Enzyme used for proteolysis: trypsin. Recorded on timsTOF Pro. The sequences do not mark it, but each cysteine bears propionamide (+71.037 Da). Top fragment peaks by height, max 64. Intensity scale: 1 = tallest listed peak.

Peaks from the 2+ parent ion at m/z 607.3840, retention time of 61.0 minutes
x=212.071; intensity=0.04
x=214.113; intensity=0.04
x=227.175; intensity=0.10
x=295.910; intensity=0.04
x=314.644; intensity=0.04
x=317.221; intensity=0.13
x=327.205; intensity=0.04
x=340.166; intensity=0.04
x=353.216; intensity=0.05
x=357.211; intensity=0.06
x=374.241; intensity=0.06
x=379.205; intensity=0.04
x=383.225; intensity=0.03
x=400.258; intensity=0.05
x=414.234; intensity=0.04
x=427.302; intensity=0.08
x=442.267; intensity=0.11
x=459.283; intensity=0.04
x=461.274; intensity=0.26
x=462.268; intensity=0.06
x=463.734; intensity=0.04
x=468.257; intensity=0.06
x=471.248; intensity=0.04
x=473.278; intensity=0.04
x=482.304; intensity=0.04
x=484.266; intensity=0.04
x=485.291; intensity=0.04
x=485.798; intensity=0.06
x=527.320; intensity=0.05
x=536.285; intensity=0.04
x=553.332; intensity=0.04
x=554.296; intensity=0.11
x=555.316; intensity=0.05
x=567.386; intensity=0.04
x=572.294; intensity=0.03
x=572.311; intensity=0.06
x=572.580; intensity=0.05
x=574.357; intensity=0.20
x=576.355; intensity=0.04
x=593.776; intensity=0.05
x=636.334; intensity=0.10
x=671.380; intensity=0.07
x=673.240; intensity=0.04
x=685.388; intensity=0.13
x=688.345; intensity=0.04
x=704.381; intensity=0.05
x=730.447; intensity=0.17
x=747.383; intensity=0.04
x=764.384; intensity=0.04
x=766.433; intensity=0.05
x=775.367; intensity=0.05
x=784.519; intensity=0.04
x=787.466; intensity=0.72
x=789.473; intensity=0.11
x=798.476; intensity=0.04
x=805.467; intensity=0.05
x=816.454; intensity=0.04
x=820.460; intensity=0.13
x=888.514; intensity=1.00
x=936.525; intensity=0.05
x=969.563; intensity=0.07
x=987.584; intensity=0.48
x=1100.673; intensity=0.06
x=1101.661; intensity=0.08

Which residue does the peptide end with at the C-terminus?
Lysine, K.

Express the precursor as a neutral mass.
By the relation M = (m/z − 1.00728) × 2, M is 1212.753 Da.

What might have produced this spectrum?
ILVTGGVISGIGK - 0.99

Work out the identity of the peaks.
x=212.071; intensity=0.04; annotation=?
x=214.113; intensity=0.04; annotation=?
x=227.175; intensity=0.10; annotation=b2
x=295.910; intensity=0.04; annotation=?
x=314.644; intensity=0.04; annotation=?
x=317.221; intensity=0.13; annotation=y3
x=327.205; intensity=0.04; annotation=internal GGVI
x=340.166; intensity=0.04; annotation=?
x=353.216; intensity=0.05; annotation=?
x=357.211; intensity=0.06; annotation=y4-17
x=374.241; intensity=0.06; annotation=y4
x=379.205; intensity=0.04; annotation=?
x=383.225; intensity=0.03; annotation=?
x=400.258; intensity=0.05; annotation=?
x=414.234; intensity=0.04; annotation=?
x=427.302; intensity=0.08; annotation=?
x=442.267; intensity=0.11; annotation=?
x=459.283; intensity=0.04; annotation=?
x=461.274; intensity=0.26; annotation=y5
x=462.268; intensity=0.06; annotation=?
x=463.734; intensity=0.04; annotation=?
x=468.257; intensity=0.06; annotation=?
x=471.248; intensity=0.04; annotation=?
x=473.278; intensity=0.04; annotation=?
x=482.304; intensity=0.04; annotation=?
x=484.266; intensity=0.04; annotation=?
x=485.291; intensity=0.04; annotation=y11-18(2+)
x=485.798; intensity=0.06; annotation=?
x=527.320; intensity=0.05; annotation=?
x=536.285; intensity=0.04; annotation=?
x=553.332; intensity=0.04; annotation=?
x=554.296; intensity=0.11; annotation=?
x=555.316; intensity=0.05; annotation=?
x=567.386; intensity=0.04; annotation=?
x=572.294; intensity=0.03; annotation=?
x=572.311; intensity=0.06; annotation=?
x=572.580; intensity=0.05; annotation=?
x=574.357; intensity=0.20; annotation=y6
x=576.355; intensity=0.04; annotation=?
x=593.776; intensity=0.05; annotation=?
x=636.334; intensity=0.10; annotation=?
x=671.380; intensity=0.07; annotation=?
x=673.240; intensity=0.04; annotation=?
x=685.388; intensity=0.13; annotation=?
x=688.345; intensity=0.04; annotation=?
x=704.381; intensity=0.05; annotation=?
x=730.447; intensity=0.17; annotation=y8
x=747.383; intensity=0.04; annotation=?
x=764.384; intensity=0.04; annotation=?
x=766.433; intensity=0.05; annotation=?
x=775.367; intensity=0.05; annotation=?
x=784.519; intensity=0.04; annotation=?
x=787.466; intensity=0.72; annotation=y9
x=789.473; intensity=0.11; annotation=?
x=798.476; intensity=0.04; annotation=?
x=805.467; intensity=0.05; annotation=?
x=816.454; intensity=0.04; annotation=?
x=820.460; intensity=0.13; annotation=?
x=888.514; intensity=1.00; annotation=y10
x=936.525; intensity=0.05; annotation=?
x=969.563; intensity=0.07; annotation=y11-18
x=987.584; intensity=0.48; annotation=y11
x=1100.673; intensity=0.06; annotation=y12
x=1101.661; intensity=0.08; annotation=?